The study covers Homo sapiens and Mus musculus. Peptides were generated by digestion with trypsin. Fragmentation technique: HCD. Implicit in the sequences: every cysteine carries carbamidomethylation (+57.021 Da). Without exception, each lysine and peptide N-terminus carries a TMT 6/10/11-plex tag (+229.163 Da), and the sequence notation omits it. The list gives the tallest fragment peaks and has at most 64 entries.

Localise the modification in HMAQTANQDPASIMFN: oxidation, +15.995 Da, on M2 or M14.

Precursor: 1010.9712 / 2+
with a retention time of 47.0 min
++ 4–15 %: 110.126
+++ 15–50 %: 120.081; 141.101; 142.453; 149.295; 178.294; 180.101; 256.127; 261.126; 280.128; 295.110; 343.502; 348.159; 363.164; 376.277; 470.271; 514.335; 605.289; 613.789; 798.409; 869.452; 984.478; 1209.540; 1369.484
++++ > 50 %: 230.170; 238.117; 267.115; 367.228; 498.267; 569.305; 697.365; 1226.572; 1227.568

The modification is assigned to M14: HMAQTANQDPASIM(ox)FN. The evidence from b2 at 498.267, b4 at 697.365 and b9 at 1226.572 fits M14 and not M2.

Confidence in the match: 0.99
Assignments: 280.128 [y2], 367.228 [b1], 498.267 [b2], 569.305 [b3], 697.365 [b4], 798.409 [b5], 869.452 [b6], 1226.572 [b9], 613.789 [b9²⁺], 363.164 [y3-CH4SO], 1209.540 [b9-NH3], 470.271 [a2], 238.117 [internal-PAS-H2O], 256.127 [internal-PAS], 261.126 [internal-IM(ox)], 267.115 [internal-M(ox)F-CO], 295.110 [internal-M(ox)F], 348.159 [internal-SIM(ox)], 120.081 [imm. F], 230.170 [cleaved tag], 1227.568 [b9 13C]